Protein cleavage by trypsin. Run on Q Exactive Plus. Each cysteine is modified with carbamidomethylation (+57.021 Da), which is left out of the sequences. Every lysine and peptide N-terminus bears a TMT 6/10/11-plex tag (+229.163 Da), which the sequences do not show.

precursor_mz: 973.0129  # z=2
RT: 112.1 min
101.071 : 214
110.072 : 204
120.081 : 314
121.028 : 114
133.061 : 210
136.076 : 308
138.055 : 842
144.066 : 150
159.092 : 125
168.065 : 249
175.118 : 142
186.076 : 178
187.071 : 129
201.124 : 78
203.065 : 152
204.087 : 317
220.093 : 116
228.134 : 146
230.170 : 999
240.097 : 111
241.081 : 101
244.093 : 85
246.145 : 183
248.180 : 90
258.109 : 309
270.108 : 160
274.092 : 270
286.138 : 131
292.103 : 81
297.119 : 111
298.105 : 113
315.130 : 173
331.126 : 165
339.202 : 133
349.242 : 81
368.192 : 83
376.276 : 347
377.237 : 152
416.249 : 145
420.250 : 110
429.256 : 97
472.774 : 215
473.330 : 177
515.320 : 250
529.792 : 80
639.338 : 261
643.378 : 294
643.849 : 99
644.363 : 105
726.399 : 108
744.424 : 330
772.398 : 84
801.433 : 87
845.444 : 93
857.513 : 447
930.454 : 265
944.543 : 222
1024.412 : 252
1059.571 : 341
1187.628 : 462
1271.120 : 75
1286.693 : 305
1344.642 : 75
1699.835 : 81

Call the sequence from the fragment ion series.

Precursor neutral mass is 1944.011 Da (m/z 973.0129, charge state 2+).

Reading the b ions from the N-terminus, with a proton (1.007) as the start:
b1 416.249: +415.242 = W with the terminal +229.16
b2 515.320: +99.071 = V
b3 643.378: +128.058 = Q
b4 744.424: +101.046 = T
b5 857.513: +113.089 = L/I
b6 944.543: +87.030 = S
b7 1059.571: +115.028 = D
b8 1187.628: +128.057 = Q
b9 1286.693: +99.065 = V
MH+ minus water minus the last b ion: 640.31 = a gap (residues unknown)

Combined: WVQTLSDQV<640.31>. These steps give only the mass of each gap. L stands for leucine or isoleucine, which have the same mass.

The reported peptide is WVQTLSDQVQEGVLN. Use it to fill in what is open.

QEGVLN accounts for the 640.31 gap (calc. 640.318).
Its calculated mass is 1944.016 Da, and the precursor gives 1944.011.

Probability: 0.99
Peak labels: 101.071 [Q immonium] | 133.061 [y_1] | 159.092 [W immonium] | 228.134 [y_2-H2O] | 230.170 [whole tag] | 246.145 [y_2] | 286.138 [EGV internal] | 297.119 [QEG-H2O internal] | 315.130 [QEG internal] | 331.126 [SDQ internal] | 416.249 [b_1] | 515.320 [b_2] | 643.378 [b_3] | 744.424 [b_4] | 857.513 [b_5] | 944.543 [b_6] | 1059.571 [b_7] | 1187.628 [b_8] | 1286.693 [b_9]